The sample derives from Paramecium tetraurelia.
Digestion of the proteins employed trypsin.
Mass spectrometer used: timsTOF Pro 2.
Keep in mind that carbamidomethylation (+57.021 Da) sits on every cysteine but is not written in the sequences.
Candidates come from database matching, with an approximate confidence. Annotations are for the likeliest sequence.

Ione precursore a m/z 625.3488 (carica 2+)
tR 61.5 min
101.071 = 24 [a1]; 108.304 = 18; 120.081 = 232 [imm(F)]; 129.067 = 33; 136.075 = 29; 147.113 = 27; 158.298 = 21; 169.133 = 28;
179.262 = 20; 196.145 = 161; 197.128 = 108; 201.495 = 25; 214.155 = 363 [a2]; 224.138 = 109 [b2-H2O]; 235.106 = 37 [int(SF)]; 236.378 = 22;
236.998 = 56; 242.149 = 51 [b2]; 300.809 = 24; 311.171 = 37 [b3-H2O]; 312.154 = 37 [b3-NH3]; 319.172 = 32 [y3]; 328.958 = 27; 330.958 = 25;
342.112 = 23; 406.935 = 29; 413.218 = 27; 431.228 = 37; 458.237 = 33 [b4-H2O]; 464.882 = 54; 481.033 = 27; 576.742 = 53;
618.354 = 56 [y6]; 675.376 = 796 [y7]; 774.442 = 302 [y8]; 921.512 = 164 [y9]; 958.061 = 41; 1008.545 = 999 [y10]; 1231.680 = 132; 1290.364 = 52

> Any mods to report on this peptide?
No, none to report.

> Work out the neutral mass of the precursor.
It is 1248.683 Da, since (m/z − 1.00728) × 2 gives that value.

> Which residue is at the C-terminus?
R, that is, arginine.

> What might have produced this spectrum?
{"QISFVGSLVGSR": 0.99}

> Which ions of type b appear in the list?
b2.

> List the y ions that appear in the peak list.
y3, y6, y7, y8, y9 and y10.

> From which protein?
Enoyl reductase (ER) domain-containing protein (GSPATT00019258001, A0DR74), residues 299 to 310 (other genes whose proteins hold it: 2).

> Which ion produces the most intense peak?
Ion: y10. m/z: 1008.545. Corresponds to the last 10 residues (SFVGSLVGSR), charge 1+.